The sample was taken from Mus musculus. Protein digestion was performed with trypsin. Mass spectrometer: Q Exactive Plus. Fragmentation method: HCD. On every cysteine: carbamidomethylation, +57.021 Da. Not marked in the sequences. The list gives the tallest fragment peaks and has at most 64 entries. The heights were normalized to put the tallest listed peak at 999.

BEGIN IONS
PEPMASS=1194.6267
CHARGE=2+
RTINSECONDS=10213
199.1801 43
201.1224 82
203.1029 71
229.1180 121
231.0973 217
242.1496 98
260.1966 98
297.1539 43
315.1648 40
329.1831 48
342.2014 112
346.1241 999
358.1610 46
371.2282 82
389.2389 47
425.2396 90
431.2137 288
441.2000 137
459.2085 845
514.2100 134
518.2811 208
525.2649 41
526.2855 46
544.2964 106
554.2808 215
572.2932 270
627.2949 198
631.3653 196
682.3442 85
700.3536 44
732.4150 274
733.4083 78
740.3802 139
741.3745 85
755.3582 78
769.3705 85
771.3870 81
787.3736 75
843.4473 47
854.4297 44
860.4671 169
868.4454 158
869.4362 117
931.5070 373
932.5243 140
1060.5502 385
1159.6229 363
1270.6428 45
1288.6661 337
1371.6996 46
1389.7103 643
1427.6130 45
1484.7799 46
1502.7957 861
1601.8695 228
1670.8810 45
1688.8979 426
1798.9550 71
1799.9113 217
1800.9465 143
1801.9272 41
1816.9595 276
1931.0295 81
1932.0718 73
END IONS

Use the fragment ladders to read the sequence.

The precursor sits at m/z 1194.6267 with charge 2+, so the neutral mass is 2387.239 Da.

y ions read from the C-terminal end; the starting point is water plus a proton (19.018):
y2 260.1966: +241.1788 = tentatively K + L/I, order unknown
y3 389.2389: +129.0423 = E
y4 518.2811: +129.0422 = E
y5 631.3653: +113.0842 = L/I
y6 732.4150: +101.0497 = T
y7 860.4671: +128.0521 = Q
y8 931.5070: +71.0399 = A
y9 1060.5502: +129.0432 = E
y10 1159.6229: +99.0727 = V
y11 1288.6661: +129.0432 = E
y12 1389.7103: +101.0442 = T
y13 1502.7957: +113.0854 = L/I
y14 1601.8695: +99.0738 = V
y15 1688.8979: +87.0284 = S
y16 1816.9595: +128.0616 = Q
Step from the last y ion to MH+: 571.29 = unidentified residues

Starting from a proton (1.007), the b series reads from the N-terminus:
b2 231.0973: +230.0900 = tentatively E + T, or M + V, order unknown
b3 346.1241: +115.0268 = D
b4 459.2085: +113.0844 = L/I
b5 572.2932: +113.0847 = L/I
b6 700.3536: +128.0604 = Q

From these steps alone: [230.0900]DLLQSVLTEVEAQTLEE[241.1788]. Leu and Ile weigh the same, so both are written L.

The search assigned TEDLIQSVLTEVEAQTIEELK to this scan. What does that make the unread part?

TE weighs 230.090, for the gap of 230.0900.
LK weighs 241.179, for the gap of 241.1788.
Whole peptide: calculated 2387.232 Da, measured 2387.239.

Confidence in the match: high, 99%
Fragment ions:
- y2 +LK, 260.20
- y3 +E, 389.24
- y4 +E, 518.28
- y5 +I, 631.37
- y6 +T, 732.42
- y7 +Q, 860.47
- y8 +A, 931.51
- y9 +E, 1060.55
- y10 +V, 1159.62
- y11 +E, 1288.67
- y12 +T, 1389.71
- y13 +L, 1502.80
- y14 +V, 1601.87
- y15 +S, 1688.90
- y16 +Q, 1816.96
- b2 +TE, 231.10
- b3 +D, 346.12
- b4 +L, 459.21
- b5 +I, 572.29
- b6 +Q, 700.35
- y3-H2O, 371.23
- y7-NH3, 843.45
- y11-H2O, 1270.64
- y12-H2O, 1371.70
- y13-H2O, 1484.78
- y15-H2O, 1670.88
- y16-H2O, 1798.96
- y16-NH3, 1799.91
- b4-H2O, 441.20
- b5-H2O, 554.28
- b6-H2O, 682.34
- b7-H2O, 769.37
- b8-H2O, 868.45
- a2, 203.10
- a4, 431.21
- a5, 544.30
- internal DL-CO, 201.12
- internal DL, 229.12
- internal IQ, 242.15
- internal QSV-H2O, 297.15
- internal QSV, 315.16
- internal IQS, 329.18
- internal DLI, 342.20
- internal EDL, 358.16